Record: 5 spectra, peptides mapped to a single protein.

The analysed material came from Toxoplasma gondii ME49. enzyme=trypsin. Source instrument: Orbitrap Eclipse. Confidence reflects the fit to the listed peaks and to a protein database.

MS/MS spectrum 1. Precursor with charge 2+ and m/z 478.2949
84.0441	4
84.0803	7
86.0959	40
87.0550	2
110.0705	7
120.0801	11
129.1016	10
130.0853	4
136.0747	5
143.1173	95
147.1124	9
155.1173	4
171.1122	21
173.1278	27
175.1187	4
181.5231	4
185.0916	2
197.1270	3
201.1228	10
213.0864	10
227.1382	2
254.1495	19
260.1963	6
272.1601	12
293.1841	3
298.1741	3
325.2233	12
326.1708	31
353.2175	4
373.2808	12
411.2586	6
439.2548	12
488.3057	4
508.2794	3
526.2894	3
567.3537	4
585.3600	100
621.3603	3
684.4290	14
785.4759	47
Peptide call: GITVPDLLK
Confidence: 99%
Annotated peaks:
- 84.0803: Imm-K-NH3
- 86.0959: Imm-L/I
- 129.1016: y1-H2O
- 130.0853: y1-NH3
- 143.1173: a2
- 147.1124: y1
- 171.1122: b2
- 173.1278: internal TV-CO
- 185.0916: internal PD-CO
- 197.1270: internal VP
- 201.1228: internal TV
- 213.0864: internal PD
- 254.1495: b3-H2O
- 260.1963: y2
- 272.1601: b3
- 293.1841: y5^2+
- 298.1741: internal TVP
- 326.1708: internal PDL
- 353.2175: b4-H2O
- 373.2808: y3
- 411.2586: internal ITVP
- 439.2548: internal PDLL
- 488.3057: y4
- 567.3537: y5-H2O
- 585.3600: y5
- 684.4290: y6
- 785.4759: y7

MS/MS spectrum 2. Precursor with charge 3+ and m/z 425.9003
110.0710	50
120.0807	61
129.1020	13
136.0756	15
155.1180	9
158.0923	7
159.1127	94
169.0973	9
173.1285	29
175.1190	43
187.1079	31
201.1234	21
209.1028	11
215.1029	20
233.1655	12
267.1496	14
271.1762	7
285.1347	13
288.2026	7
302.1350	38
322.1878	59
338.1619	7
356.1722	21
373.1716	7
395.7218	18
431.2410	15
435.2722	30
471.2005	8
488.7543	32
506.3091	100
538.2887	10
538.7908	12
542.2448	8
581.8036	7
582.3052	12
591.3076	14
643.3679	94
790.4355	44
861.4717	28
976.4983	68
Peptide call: LSVDAFHAFIR
Confidence: 99%
Annotated peaks:
- 110.0710: Imm-H
- 120.0807: Imm-F
- 158.0923: y1-NH3
- 159.1127: internal SV-CO
- 169.0973: internal SV-H2O
- 173.1285: a2
- 175.1190: y1
- 187.1079: internal SV
- 201.1234: b2
- 209.1028: internal HA
- 215.1029: internal VD
- 271.1762: y2-NH3
- 285.1347: internal FH
- 288.2026: y2
- 302.1350: internal SVD
- 322.1878: y5^2+
- 356.1722: internal AFH
- 373.1716: internal SVDA
- 395.7218: y6^2+
- 431.2410: y7^2+
- 435.2722: y3
- 471.2005: internal DAFH
- 488.7543: y8^2+
- 506.3091: y4
- 538.2887: y9^2+
- 538.7908: y9^2+ isotope
- 581.8036: y10^2+
- 643.3679: y5
- 790.4355: y6
- 861.4717: y7
- 976.4983: y8

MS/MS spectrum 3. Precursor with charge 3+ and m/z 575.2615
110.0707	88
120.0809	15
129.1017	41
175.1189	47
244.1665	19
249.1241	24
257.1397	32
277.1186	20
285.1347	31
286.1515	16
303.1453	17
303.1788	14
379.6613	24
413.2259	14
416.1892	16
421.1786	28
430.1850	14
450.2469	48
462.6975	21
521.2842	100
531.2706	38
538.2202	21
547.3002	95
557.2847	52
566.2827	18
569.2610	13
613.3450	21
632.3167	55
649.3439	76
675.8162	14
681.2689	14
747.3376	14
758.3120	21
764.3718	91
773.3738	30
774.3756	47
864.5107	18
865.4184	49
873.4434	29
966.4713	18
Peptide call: HFDKDDTTDQAFQR
Confidence: 99%
Annotated peaks:
- 110.0707: Imm-H
- 120.0809: Imm-F
- 175.1189: y1
- 257.1397: a2
- 285.1347: b2
- 286.1515: y2-NH3
- 303.1788: y2
- 379.6613: b6^2+
- 421.1786: b7-H2O^2+
- 430.1850: b7^2+
- 450.2469: y3
- 521.2842: y4
- 538.2202: b9^2+
- 569.2610: prec-H2O^3+
- 632.3167: y5-NH3
- 649.3439: y5
- 747.3376: y6-NH3
- 758.3120: b6
- 764.3718: y6
- 865.4184: y7
- 966.4713: y8

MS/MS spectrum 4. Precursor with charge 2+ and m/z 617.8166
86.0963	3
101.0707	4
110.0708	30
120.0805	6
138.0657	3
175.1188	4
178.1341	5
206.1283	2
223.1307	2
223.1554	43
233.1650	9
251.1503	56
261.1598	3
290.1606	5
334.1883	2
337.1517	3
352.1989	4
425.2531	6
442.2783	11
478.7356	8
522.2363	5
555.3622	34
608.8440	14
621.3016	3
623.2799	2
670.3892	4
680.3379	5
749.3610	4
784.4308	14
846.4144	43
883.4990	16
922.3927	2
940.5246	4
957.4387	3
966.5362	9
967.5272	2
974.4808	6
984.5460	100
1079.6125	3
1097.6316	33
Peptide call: LFQPQVSEMR
Confidence: 99%
Annotated peaks:
- 86.0963: Imm-L/I
- 101.0707: Imm-Q
- 120.0805: Imm-F
- 175.1188: y1
- 233.1650: a2
- 261.1598: b2
- 478.7356: y8-H2O^2+
- 522.2363: y4
- 621.3016: y5
- 749.3610: y6
- 846.4144: y7
- 957.4387: y8-NH3
- 974.4808: y8
Probably mixed in: HLTVNDLPLGR (2+, m/z 617.85): b2 251.1503, b3 352.1989, y4 442.2783, y5 555.3622, y6 670.3892, b6 680.3379, y7 784.4308, y8 883.4990, y9 984.5460, y10 1097.6316

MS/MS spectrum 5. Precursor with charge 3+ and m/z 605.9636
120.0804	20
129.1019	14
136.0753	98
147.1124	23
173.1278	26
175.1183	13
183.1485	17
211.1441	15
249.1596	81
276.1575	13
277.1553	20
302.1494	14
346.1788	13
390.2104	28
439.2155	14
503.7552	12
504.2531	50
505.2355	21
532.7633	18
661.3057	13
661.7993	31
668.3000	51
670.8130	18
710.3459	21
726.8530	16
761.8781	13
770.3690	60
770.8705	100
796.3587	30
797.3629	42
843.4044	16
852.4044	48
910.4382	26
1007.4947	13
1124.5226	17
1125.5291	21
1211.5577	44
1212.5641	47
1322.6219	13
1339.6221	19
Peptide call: IYSLQSGELDRDYEK
Confidence: 99%
Annotated peaks:
- 129.1019: y1-H2O
- 136.0753: Imm-Y
- 147.1124: y1
- 249.1596: a2
- 276.1575: y2
- 277.1553: b2
- 346.1788: b3-H2O
- 439.2155: y3
- 661.3057: y11-H2O^2+
- 661.7993: y11-NH3^2+
- 710.3459: y5
- 726.8530: y12^2+
- 770.3690: y13^2+
- 770.8705: b13^2+
- 1124.5226: y9
- 1125.5291: y9 isotope
- 1211.5577: y10
- 1212.5641: y10 isotope
- 1339.6221: y11

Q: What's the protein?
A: EF hand domain-containing protein (TGME49_216620, A0A125YJZ8).